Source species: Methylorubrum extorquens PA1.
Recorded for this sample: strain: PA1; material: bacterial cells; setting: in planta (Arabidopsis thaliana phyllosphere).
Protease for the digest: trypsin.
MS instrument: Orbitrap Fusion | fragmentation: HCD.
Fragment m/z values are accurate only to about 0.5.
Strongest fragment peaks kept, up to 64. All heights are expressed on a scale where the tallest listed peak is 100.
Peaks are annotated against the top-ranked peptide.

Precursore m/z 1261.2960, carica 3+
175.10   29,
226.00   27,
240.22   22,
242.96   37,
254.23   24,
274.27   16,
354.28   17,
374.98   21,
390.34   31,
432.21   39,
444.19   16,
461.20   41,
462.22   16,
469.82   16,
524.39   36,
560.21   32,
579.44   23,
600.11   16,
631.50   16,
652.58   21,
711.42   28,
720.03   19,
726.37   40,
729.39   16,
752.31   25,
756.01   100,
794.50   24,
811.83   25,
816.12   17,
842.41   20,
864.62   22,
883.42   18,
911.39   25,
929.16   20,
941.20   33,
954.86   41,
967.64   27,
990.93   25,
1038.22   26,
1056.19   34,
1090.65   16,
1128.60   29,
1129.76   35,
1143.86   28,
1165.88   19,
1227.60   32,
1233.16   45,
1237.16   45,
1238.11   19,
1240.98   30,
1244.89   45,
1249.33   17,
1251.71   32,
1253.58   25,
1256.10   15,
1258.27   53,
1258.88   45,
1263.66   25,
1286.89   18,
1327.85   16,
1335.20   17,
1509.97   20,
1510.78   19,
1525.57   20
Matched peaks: 175.10 y1; 274.27 y2; 374.98 y3; 432.21 y4; 579.44 y5; 726.37 y6; 1128.60 y10; 242.96 b2; 390.34 b3; 461.20 b4; 560.21 b5; 1327.85 b26²⁺; 226.00 b2-NH3; 444.19 b4-NH3; 631.50 b12²⁺ or b6; 462.22 b4 13C
Candidates, best first:
  NQFAVANSNPAFPGVAAQQVFNPNGLSSLDFFGTVR - 90%
Mods: none
Molecular formula: C171H253N47O51
Explained intensity: 24%
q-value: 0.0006
Protein: Porin (BK022_18035, A0A1S1P3A5)
Residues: 129-164
Protein's organism: Methylorubrum extorquens
Stretches of unproven order: N1-Q2, A6-L26, S27-D30